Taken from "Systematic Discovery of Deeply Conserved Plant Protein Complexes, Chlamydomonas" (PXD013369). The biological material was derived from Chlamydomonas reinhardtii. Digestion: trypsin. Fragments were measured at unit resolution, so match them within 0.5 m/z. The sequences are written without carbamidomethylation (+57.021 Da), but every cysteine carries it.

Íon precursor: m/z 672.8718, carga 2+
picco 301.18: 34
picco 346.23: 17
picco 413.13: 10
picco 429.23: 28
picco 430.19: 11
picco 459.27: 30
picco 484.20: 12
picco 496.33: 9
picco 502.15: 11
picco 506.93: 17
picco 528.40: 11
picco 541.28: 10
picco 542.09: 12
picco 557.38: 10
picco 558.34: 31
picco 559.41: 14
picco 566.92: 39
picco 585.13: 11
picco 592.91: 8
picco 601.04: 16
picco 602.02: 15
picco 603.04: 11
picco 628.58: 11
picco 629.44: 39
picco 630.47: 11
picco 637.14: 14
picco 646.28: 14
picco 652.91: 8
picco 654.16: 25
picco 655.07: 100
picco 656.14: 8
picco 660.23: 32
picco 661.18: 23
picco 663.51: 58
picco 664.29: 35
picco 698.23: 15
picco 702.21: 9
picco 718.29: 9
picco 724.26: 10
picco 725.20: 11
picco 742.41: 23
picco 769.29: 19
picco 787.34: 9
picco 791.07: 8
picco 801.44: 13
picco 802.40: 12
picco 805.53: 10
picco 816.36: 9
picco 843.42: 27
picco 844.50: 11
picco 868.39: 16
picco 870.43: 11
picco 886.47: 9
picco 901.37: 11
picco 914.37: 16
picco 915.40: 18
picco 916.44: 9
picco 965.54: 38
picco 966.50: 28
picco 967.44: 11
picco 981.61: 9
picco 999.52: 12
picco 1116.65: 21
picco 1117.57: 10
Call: EVSDATLAVLQAK
ID confidence: secure, 99%
Competing matches: n/a
Chemical formula: C58H101N15O21 | Precursor mass error: -0.4 ppm | Bonds covered: 8 of 12 | Protein: Mediator complex subunit 8 (CHLRE_04g225700v5, A0A2K3DUK7) | Residues: 178-190 | Protein's organism: Chlamydomonas reinhardtii | Order not fixed by the main ion series: E1-V2, S3-D4, Q11-K13
Assignments:
picco 301.18: 34 "unknown"
picco 346.23: 17 "y3"
picco 413.13: 10 "b4-H2O"
picco 429.23: 28 "unknown"
picco 430.19: 11 "unknown"
picco 459.27: 30 "y4"
picco 484.20: 12 "b5-H2O"
picco 496.33: 9 "unknown"
picco 502.15: 11 "b5"
picco 506.93: 17 "unknown"
picco 528.40: 11 "unknown"
picco 541.28: 10 "y5-NH3"
picco 542.09: 12 "unknown"
picco 557.38: 10 "unknown"
picco 558.34: 31 "y5"
picco 559.41: 14 "y5 iso1"
picco 566.92: 39 "unknown"
picco 585.13: 11 "unknown"
picco 592.91: 8 "unknown"
picco 601.04: 16 "unknown"
picco 602.02: 15 "unknown"
picco 603.04: 11 "unknown"
picco 628.58: 11 "unknown"
picco 629.44: 39 "y6"
picco 630.47: 11 "y6 iso1"
picco 637.14: 14 "unknown"
picco 646.28: 14 "unknown"
picco 652.91: 8 "unknown"
picco 654.16: 25 "unknown"
picco 655.07: 100 "unknown"
picco 656.14: 8 "unknown"
picco 660.23: 32 "unknown"
picco 661.18: 23 "unknown"
picco 663.51: 58 "p-H2O 2+"
picco 664.29: 35 "unknown"
picco 698.23: 15 "b7-H2O"
picco 702.21: 9 "unknown"
picco 718.29: 9 "unknown"
picco 724.26: 10 "unknown"
picco 725.20: 11 "unknown"
picco 742.41: 23 "y7"
picco 769.29: 19 "b8-H2O"
picco 787.34: 9 "b8"
picco 791.07: 8 "unknown"
picco 801.44: 13 "unknown"
picco 802.40: 12 "unknown"
picco 805.53: 10 "unknown"
picco 816.36: 9 "unknown"
picco 843.42: 27 "y8"
picco 844.50: 11 "y8 iso1"
picco 868.39: 16 "b9-H2O"
picco 870.43: 11 "unknown"
picco 886.47: 9 "b9"
picco 901.37: 11 "unknown"
picco 914.37: 16 "y9"
picco 915.40: 18 "unknown"
picco 916.44: 9 "unknown"
picco 965.54: 38 "unknown"
picco 966.50: 28 "unknown"
picco 967.44: 11 "unknown"
picco 981.61: 9 "unknown"
picco 999.52: 12 "b10"
picco 1116.65: 21 "y11"
picco 1117.57: 10 "y11 iso1"